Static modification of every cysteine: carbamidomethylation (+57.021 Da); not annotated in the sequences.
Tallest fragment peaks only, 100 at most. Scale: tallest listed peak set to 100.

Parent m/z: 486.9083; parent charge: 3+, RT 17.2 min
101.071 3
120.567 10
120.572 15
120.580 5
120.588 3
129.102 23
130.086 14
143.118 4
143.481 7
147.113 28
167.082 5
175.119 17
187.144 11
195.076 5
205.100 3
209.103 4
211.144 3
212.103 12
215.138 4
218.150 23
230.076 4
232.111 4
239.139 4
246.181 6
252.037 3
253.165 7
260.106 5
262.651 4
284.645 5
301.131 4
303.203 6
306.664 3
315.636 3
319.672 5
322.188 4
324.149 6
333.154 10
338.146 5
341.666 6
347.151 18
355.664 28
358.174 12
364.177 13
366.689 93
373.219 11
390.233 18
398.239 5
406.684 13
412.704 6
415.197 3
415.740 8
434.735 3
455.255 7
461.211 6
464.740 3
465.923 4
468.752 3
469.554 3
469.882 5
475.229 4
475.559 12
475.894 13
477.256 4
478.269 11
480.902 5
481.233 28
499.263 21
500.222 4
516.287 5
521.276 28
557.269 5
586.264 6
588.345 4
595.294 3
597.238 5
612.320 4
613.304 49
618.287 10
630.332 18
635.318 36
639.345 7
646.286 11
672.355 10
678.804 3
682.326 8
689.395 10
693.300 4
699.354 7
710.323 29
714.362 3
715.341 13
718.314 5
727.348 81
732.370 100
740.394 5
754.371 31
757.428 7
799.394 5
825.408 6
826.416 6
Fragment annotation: y7 at 732.370 | y7^2 at 366.689 | b6 at 727.348 | b5 at 613.304 | y6 at 635.318 | b6-NH3 at 710.323 | y5 at 521.276 | y1 at 147.113 | p-NH3^3 at 481.233 | b6-NH3^2 at 355.664 | y1-H2O at 129.102 | b4 at 499.263 | y4 at 390.233 | y1-NH3 at 130.086 | y7-NH3 at 715.341 | b6^2 at 364.177 | int. NP at 212.103 | y7-NH3^2 at 358.174 | y6-NH3 at 618.287 | a6 at 699.354 | b2-NH3 at 253.165 | y3 at 303.203 | b7^2 at 412.704 | b8-NH3^2 at 461.211 | y11-H2O^2 at 586.264 | y2 at 246.181 | p-H2O^3 at 480.902 | int. ND at 230.076 | int. RNDN at 500.222 | y7-H2O at 714.362 | y8-NH3^2 at 415.197 | b5-H2O at 595.294
Ranking: {"IRNDNNPNMSGVK": "99%"}
Protein match: Chromosome condensation protein dpy-27 (dpy-27, P48996)
Protein's organism: Caenorhabditis elegans
Precursor neutral mass: 1457.703 Da
Order taken from the database: I1-D4

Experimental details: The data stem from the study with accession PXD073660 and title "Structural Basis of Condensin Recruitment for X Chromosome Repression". The sample material stems from Caenorhabditis elegans. Recorded for this sample: treatment: BS3 cross-linking; dose: 0.5 mM BS3; extract: in-gel trypsin digest of cross-linked bands. Cleavage enzyme: trypsin. The spectra were recorded on Orbitrap Ascend.